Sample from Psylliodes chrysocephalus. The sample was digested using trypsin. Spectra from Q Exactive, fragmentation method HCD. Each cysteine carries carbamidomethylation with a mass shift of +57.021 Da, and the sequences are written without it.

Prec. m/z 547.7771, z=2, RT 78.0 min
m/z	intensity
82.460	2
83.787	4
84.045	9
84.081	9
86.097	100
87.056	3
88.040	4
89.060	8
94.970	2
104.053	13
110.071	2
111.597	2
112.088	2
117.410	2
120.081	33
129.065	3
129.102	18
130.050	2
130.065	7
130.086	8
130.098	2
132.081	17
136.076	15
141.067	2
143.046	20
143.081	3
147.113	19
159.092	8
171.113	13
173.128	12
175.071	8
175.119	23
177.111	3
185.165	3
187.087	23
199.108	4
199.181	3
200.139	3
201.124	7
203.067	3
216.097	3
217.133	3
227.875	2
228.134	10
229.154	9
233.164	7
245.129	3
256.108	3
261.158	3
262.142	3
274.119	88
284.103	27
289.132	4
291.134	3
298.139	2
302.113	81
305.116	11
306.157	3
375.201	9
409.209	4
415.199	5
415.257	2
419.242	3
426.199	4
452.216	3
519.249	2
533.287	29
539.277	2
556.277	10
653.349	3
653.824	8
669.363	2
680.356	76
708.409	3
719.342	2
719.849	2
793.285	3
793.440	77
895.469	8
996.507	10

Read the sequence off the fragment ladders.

The precursor at m/z 547.7771 with charge 2+ has a neutral mass of 1093.540 Da.

y series, read from the C-terminus, starting from water plus a proton (19.018):
y1 175.119: +156.101 = R
y2 306.157: +131.038 = M
y3 419.242: +113.085 = L/I
y4 533.287: +114.045 = N
y5 680.356: +147.069 = F
y6 793.440: +113.084 = L/I
From the final y ion to the whole peptide (MH+): 301.11 = a gap that may be D + W (this step gives no order)

b ladder from the N-terminus, baseline proton = 1.007:
b2 302.113: +301.106 = a gap that may be D + W (this step gives no order)
b3 415.199: +113.086 = L/I

Combined: <gap 301.106>LFNLMR. These steps give only the mass of each gap. Leu and Ile weigh the same, so both are written L.

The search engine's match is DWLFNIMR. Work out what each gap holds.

301.106: DW, 301.106 by calculation
The peptide's calculated mass is 1093.538 Da.

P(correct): 0.99
Fragment annotation:
immonium L/I 86.097
a2+ 274.119
b2+ 302.113
y6+ 793.440
y5+ 680.356
immonium F 120.081
y4+ 533.287
b2-H2O+ 284.103
y1+ 175.119
immonium M 104.053
int NI 228.134
int LFN 375.201
immonium W 159.092
int LF-CO 233.164
b3+ 415.199
a1+ 88.040
y2-NH3+ 289.132
immonium N 87.056
int NI-CO 200.139
int LF 261.158
y2+ 306.157
y3+ 419.242
immonium R-NH3 112.088